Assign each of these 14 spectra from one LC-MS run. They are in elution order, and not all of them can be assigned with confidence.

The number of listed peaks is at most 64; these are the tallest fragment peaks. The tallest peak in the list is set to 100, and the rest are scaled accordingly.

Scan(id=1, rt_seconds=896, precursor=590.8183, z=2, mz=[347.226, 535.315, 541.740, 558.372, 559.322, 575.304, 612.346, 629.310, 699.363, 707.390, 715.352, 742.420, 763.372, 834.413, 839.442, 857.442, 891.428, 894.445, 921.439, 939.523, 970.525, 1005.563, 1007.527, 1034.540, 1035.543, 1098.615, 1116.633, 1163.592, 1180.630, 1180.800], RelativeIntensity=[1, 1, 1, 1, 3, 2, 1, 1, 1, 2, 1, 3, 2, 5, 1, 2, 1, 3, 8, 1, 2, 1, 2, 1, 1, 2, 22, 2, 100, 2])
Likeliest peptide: RVM[+15.9949]ATTSASLK [highly likely]
PTMs: oxidation on M3
Chemical formula: C48H89N15O17S
Share of listed intensity explained: 72%
Residues whose order the peaks leave open: R1-A4, T6-S7
Ion assignments:
mz,ion
347.226,y3
575.304,b5
612.346,b6-64
707.390,y7
763.372,b7
834.413,b8
857.442,b9-64
921.439,b9
970.525,b10-64
1034.540,b10
1035.543,b10+i
1180.630,p

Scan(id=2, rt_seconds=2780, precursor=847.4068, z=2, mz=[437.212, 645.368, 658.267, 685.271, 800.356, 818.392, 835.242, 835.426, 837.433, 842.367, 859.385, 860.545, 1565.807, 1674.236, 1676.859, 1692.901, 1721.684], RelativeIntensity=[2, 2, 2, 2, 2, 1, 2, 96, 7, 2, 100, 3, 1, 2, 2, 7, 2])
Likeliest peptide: unidentified

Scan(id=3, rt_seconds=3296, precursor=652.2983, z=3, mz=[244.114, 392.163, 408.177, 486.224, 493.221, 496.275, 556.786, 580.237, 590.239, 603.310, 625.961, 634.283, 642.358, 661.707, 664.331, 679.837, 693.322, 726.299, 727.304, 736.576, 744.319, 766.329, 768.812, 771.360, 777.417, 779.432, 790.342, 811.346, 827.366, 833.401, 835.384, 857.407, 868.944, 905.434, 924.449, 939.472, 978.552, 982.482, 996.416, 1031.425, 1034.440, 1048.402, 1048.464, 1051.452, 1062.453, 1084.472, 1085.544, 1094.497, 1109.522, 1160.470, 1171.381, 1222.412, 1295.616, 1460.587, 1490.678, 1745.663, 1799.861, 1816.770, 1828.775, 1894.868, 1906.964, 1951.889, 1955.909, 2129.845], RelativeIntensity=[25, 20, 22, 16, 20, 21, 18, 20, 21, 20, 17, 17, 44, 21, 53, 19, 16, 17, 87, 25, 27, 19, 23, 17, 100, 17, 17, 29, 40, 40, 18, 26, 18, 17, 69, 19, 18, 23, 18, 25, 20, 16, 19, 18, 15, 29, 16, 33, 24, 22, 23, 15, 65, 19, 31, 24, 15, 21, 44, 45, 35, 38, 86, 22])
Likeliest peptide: ENDKQETWM[+15.9949]LM[+15.9949]ELQK [highly likely]
PTMs: oxidation on M9 and oxidation on M11
Chemical formula: C82H131N21O30S2
Share of listed intensity explained: 21%
Residues whose order the peaks leave open: E1-K4, Q5-E6, T7-W8, M11-K15
Ion assignments:
mz,ion
244.114,b4^2
664.331,y5
726.299,b6-18
744.319,b6
777.417,y6
827.366,b7-18
924.449,y7
1031.425,b8
1160.470,b9-18

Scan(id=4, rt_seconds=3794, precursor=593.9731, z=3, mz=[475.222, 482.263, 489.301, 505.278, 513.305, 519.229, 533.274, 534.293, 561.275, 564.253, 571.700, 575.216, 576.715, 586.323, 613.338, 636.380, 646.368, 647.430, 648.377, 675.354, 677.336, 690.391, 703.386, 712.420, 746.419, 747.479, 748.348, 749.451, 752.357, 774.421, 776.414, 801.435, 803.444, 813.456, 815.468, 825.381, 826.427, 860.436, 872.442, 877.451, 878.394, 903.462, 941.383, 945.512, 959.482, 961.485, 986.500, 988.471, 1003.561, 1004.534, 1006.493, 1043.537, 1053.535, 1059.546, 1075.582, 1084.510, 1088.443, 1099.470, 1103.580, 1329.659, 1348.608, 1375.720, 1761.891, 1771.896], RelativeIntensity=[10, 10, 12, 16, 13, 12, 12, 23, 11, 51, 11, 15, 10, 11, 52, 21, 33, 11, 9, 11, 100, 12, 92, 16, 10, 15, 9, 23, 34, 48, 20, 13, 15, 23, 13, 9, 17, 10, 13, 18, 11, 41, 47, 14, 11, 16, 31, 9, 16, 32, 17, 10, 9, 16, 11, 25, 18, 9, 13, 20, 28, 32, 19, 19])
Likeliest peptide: RYNVLGAETVLNQM[+15.9949]R [almost certain]
PTMs: oxidation on M14
Chemical formula: C75H126N24O24S
Share of listed intensity explained: 41%
Residues whose order the peaks leave open: R1-V4, T9-V10, N12-R15
Ion assignments:
mz,ion
533.274,b4
564.253,y4
613.338,y5-64
646.368,b5
677.336,y5
703.386,b6
774.421,b7
813.456,y7-64
877.451,y7
903.462,b8
986.500,b9-18
1006.493,y8
1075.582,a10
1103.580,b10

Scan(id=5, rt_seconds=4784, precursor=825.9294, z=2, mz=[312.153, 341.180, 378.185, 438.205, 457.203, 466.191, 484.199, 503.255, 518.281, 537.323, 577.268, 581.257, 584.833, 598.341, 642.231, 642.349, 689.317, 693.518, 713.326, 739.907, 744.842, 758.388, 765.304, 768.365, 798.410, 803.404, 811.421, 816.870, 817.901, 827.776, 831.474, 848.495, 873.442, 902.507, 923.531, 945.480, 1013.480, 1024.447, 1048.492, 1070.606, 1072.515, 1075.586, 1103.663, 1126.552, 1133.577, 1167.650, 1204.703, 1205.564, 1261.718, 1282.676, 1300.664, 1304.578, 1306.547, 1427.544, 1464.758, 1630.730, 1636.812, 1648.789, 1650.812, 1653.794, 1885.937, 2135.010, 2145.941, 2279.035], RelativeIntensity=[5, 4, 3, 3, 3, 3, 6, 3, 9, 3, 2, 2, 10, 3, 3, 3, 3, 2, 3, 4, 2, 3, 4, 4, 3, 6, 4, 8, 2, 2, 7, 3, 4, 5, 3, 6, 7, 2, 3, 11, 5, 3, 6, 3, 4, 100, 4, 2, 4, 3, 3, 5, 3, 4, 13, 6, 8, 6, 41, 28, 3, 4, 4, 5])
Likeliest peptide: DGPVDPPAATVLPM[+15.9949]VR [highly likely]
PTMs: oxidation on M14
Chemical formula: C72H119N19O23S
Share of listed intensity explained: 37%
Residues whose order the peaks leave open: D1-G2, P3-V4, P7-A8, T10-L12, P13-R16
Ion assignments:
mz,ion
312.153,int PVD
341.180,int PAAT
466.191,b5-18
484.199,b5
518.281,y4
581.257,b6
739.907,y14^2
831.474,y7
902.507,y8
1070.606,y10
1133.577,b12
1167.650,y11
1282.676,y12

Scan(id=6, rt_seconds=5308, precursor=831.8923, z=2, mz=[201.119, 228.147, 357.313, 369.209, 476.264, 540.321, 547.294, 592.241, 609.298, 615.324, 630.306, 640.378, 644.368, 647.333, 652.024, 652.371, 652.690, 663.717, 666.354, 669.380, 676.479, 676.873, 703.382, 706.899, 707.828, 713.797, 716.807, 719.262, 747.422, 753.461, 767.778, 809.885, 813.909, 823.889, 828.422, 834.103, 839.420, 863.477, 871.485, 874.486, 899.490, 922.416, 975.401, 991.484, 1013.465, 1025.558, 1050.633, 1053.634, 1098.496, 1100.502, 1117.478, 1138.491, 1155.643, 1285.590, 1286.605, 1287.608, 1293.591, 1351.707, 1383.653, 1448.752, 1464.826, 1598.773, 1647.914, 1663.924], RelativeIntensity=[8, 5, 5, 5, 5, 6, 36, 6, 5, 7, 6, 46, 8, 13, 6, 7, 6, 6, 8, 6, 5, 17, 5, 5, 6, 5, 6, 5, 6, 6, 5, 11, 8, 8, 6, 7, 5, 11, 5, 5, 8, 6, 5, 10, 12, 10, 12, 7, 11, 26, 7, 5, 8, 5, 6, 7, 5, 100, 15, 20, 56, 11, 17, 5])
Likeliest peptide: ITYFM[+15.9949]EDSIPQFR [highly likely]
PTMs: oxidation on M5
Chemical formula: C76H111N17O23S
Share of listed intensity explained: 10%
Residues whose order the peaks leave open: I1-Y3, F4-M5, E6-D7, S8-I9, P10-R13
Ion assignments:
mz,ion
547.294,y4
747.422,y6
991.484,y8
1098.496,b9-18
1285.590,y10

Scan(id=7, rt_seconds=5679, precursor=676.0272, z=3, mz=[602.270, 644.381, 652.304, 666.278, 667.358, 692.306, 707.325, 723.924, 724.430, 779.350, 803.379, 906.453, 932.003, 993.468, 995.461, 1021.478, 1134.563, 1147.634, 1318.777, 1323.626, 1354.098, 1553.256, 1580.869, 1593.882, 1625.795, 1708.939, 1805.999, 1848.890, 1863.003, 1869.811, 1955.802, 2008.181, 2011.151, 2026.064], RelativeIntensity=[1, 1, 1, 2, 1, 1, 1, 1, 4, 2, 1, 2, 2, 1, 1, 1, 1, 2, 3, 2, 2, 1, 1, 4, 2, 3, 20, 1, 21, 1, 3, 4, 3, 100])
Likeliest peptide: YGPDFKDRYQIELLLR [highly likely]
PTMs: none
Chemical formula: C94H144N24O26
Share of listed intensity explained: 77%
Residues whose order the peaks leave open: K6-L13, L14-R16
Ion assignments:
mz,ion
723.924,y11^2
932.003,y15^2
1593.882,y12
1625.795,b13
1708.939,y13
1805.999,y14
1863.003,y15
2026.064,p

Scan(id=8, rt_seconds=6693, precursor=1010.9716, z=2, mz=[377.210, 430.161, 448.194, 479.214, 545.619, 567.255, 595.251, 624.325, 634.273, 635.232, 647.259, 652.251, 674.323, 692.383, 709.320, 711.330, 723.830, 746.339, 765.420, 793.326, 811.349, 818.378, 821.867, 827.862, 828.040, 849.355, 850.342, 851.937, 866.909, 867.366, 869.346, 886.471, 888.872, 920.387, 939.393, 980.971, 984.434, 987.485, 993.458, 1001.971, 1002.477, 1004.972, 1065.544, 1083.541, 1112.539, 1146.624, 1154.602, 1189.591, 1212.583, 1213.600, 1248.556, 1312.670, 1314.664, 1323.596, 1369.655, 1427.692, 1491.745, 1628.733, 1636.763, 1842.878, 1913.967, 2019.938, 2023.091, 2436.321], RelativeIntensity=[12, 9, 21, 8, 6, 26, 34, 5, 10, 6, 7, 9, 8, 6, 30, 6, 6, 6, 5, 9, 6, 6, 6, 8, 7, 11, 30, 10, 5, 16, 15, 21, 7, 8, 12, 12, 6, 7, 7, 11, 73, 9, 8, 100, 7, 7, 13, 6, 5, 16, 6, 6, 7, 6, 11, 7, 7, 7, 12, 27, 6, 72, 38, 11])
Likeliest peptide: [+42.0106]-SGFNFGGTGAPTGGFTFGTAK [highly likely]
PTMs: acetylation on the N-terminus
Chemical formula: C92H129N23O29
Share of listed intensity explained: 42%
Residues whose order the peaks leave open: S1-F5, T8-G9, P11-F15, T16-K21
Ion assignments:
mz,ion
567.255,a5
595.251,b5
624.325,y6
634.273,b6-18
793.326,b8-17
849.355,b9-18
850.342,b9-17
867.366,b9
920.387,b10-18
1001.971,p-18^2
1002.477,p-17^2
1065.544,y11-18
1083.541,y11
1154.602,y12
1312.670,y14
1369.655,y15
1628.733,b17-17

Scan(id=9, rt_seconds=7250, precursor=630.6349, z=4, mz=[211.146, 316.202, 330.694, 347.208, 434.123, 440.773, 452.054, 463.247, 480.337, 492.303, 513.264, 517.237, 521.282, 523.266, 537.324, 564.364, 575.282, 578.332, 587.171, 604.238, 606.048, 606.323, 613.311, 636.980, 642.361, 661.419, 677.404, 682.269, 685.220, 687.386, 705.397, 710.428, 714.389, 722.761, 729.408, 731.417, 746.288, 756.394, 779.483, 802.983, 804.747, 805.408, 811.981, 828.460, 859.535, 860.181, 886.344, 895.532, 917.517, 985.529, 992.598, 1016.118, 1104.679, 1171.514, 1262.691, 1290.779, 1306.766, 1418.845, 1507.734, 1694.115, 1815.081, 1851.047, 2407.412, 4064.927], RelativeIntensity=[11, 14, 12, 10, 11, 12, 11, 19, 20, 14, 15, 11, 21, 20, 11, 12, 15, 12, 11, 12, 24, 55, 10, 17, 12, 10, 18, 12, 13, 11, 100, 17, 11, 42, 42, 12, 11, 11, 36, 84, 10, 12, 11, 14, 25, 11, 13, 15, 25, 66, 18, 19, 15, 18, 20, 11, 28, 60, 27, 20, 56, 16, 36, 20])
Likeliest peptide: IAAVHNVPLSVLIRPLPSVLDPAK [about even]
Ion assignments:
mz,ion
578.332,a6
606.323,b6
677.404,a7
687.386,b7-18
705.397,b7
729.408,y7
802.983,y15^2
859.535,y16^2
985.529,b10-17
1418.845,y13
1815.081,y17

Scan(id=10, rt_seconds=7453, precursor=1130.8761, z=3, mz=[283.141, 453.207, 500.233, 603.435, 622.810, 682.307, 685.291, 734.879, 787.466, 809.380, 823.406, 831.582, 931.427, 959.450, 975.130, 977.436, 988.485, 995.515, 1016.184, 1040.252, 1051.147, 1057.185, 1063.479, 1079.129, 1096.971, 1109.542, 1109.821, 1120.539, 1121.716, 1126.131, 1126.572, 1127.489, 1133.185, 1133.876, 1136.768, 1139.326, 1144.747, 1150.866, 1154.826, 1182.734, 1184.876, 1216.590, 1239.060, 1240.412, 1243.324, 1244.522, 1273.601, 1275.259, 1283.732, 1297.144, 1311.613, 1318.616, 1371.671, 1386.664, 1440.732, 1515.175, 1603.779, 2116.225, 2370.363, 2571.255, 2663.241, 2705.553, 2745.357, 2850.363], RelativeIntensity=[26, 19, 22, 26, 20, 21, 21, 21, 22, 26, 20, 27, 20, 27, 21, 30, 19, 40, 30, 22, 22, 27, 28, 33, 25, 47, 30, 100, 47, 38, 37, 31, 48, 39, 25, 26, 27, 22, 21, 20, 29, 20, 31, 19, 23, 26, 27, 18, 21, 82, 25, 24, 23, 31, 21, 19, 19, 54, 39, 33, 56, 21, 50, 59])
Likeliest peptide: GQPFGAAVSTAGEVVFQTGM[+15.9949]VGYPEALTDPSYK [about even]
Ion assignments:
mz,ion
283.141,b3
823.406,y7
1109.542,y20^2
1120.539,y10
1371.671,b15
2663.241,y25

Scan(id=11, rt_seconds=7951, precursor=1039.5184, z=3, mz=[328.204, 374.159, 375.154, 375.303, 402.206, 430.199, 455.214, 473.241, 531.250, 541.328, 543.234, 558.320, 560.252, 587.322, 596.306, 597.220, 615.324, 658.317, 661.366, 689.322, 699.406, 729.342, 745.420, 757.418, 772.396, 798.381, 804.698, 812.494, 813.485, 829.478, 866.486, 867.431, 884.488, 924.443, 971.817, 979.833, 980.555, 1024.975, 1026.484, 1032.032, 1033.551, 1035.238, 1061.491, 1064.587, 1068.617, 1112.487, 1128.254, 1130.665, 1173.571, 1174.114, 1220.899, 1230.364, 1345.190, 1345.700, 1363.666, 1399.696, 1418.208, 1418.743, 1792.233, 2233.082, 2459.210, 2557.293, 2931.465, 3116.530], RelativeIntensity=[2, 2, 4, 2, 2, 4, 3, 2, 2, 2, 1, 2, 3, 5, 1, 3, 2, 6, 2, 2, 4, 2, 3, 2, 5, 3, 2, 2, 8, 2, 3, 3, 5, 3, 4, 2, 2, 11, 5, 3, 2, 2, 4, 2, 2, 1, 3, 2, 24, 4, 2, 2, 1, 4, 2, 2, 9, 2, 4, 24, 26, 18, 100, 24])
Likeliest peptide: GQPFEVLIIASDDGFKAVVGDAQYHHFR [highly likely]
PTMs: none
Chemical formula: C143H210N38O41
Share of listed intensity explained: 55%
Residues whose order the peaks leave open: G1-Q2, P3-V6, I9-A10, S11-K16, A17-Y24, H25-R28
Ion assignments:
mz,ion
473.241,int PFEV
596.306,y4
658.317,b6
699.406,int PFEVLI
866.486,b8-18
884.488,b8
980.555,b9-17
1024.975,y18^2
1068.617,b10
1112.487,y9-18
1173.571,y21^2
1399.696,y12
2233.082,y20
2459.210,y22
2931.465,y26

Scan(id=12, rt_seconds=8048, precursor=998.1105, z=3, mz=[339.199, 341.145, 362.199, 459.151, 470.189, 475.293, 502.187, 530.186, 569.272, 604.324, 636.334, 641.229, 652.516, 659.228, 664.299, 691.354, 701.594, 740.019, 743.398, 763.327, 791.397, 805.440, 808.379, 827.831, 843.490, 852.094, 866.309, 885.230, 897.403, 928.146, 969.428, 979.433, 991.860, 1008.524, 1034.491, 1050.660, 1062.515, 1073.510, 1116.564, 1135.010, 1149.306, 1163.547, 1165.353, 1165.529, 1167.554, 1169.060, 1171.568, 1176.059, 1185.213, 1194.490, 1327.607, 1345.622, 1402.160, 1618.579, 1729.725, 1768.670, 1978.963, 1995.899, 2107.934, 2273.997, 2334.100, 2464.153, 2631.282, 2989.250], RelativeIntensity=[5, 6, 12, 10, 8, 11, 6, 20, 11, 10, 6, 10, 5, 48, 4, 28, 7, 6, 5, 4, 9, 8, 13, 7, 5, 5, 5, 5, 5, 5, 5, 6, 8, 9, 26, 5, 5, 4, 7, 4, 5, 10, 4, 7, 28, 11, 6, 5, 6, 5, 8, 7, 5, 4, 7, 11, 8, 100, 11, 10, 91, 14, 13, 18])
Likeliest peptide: [+42.0106]-M[+15.9949]DGPAEPQIPGLWDTYEDDISEISQK [highly likely]
PTMs: acetylation on the N-terminus and oxidation on M1
Chemical formula: C130H194N30O49S
Share of listed intensity explained: 55%
Residues whose order the peaks leave open: D2-P4, P7-I9, P10-Y16, D18-I20, E22-I23, S24-K26
Ion assignments:
mz,ion
339.199,int PQI
341.145,int DGPA
362.199,y3
459.151,b4
530.186,b5
604.324,y5
636.334,int PAEPQI
641.229,b6-18
659.228,b6
691.354,y6
763.327,y13-17^2
1034.491,y9
1163.547,y10
1167.554,y20^2
1402.160,y25^2
1995.899,y17
2334.100,y20

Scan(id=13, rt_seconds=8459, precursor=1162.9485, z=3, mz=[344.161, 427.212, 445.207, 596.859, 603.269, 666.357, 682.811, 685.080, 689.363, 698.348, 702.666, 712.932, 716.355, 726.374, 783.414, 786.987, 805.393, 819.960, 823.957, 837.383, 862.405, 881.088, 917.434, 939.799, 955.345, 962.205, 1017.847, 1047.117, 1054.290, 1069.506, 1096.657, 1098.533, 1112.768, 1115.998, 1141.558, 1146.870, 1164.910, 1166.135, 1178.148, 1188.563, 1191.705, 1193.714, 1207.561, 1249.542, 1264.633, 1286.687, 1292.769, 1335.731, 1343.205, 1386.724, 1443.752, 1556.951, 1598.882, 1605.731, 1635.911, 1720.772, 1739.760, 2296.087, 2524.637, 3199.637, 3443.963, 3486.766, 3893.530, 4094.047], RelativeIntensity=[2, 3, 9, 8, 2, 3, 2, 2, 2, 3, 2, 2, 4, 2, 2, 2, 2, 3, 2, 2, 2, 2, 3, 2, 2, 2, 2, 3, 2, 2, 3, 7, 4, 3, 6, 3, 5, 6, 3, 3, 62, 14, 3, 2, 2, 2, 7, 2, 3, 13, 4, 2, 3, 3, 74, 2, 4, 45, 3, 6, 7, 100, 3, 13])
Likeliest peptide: STWEVISNSEDFKNTIPM[+15.9949]VTPPPPPVFSLLK [about even]
Ion assignments:
mz,ion
344.161,int PM[+15.9949]V
445.207,int PM[+15.9949]VT
603.269,b5
698.348,b6-18
716.355,b6
917.434,b8
1188.563,b21-17^2
1191.705,y11
1292.769,y12
1635.911,y15
1720.772,b15-18
2296.087,b20
3486.766,p

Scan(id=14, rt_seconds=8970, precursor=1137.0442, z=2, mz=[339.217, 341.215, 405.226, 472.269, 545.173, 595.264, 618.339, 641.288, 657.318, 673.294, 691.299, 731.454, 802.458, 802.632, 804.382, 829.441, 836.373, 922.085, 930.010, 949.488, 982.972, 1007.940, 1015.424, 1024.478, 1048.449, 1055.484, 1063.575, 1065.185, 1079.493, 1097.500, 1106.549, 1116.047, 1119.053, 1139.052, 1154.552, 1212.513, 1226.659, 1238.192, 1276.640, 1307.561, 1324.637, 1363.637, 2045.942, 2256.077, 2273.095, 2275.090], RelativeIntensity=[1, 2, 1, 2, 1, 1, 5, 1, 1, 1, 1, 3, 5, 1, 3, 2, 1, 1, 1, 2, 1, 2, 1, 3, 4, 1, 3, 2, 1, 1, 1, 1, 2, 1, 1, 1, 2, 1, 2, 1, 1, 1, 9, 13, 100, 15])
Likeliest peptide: VQLSNDFDEYIM[+15.9949]AIEQTIK [highly likely]
PTMs: oxidation on M12
Chemical formula: C100H157N23O35S
Share of listed intensity explained: 16%
Residues whose order the peaks leave open: V1-Q2, S4-D6, D8-E9, Y10-I11, A13-I14, E15-K19
Ion assignments:
mz,ion
341.215,b3
472.269,y4-17
618.339,y5
657.318,b6
802.458,y7
804.382,b7
949.488,y8
1048.449,b9
1307.561,b11-17
2045.942,y17

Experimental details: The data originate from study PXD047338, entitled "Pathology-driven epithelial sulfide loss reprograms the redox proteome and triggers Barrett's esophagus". The sample material stems from Homo sapiens. Experimental condition: material: esophageal biopsy. The peptides come from proteins digested with trypsin. The mass spectrometer used for acquisition was timsTOF Pro 2.